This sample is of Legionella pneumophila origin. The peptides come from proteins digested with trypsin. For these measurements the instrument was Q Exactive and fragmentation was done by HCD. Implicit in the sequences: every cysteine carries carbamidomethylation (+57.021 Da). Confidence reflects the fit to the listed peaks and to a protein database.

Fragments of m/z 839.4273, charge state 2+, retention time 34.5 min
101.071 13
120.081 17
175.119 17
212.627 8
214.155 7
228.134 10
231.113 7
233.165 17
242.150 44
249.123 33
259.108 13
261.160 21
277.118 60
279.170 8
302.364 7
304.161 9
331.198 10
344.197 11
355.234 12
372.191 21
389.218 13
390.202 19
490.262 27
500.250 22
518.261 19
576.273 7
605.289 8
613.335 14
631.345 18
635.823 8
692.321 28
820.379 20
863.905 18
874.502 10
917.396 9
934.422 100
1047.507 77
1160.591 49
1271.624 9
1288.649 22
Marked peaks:
934.422 y(8)
1047.507 y(9)
277.118 b(2)
1160.591 y(10)
242.150 int IQ
249.123 a(2)
692.321 y(6)
490.262 y(4)
500.250 b(4)-18
1288.649 y(11)
261.160 int FI
372.191 b(3)-18
820.379 y(7)
518.261 b(4)
390.202 b(3)
631.345 b(5)
175.119 y(1)
233.165 int FI-28
120.081 imm F
613.335 b(5)-18
389.218 int FIQ
101.071 imm Q
259.108 b(2)-18
355.234 int IQL
228.134 int IN
1271.624 y(11)-17
917.396 y(8)-17
304.161 y(2)
635.823 y(11)-18^2+
605.289 y(5)
214.155 int IQ-28
Possible identities: {"EFIQLINQSDSVER": 0.99}
Elemental formula: C72H116N20O26; Theoretical neutral mass: 1676.8370 Da; Mass error: +1.8 ppm; Intensity explained: 90%; Backbone bonds with an ion: 11 of 13; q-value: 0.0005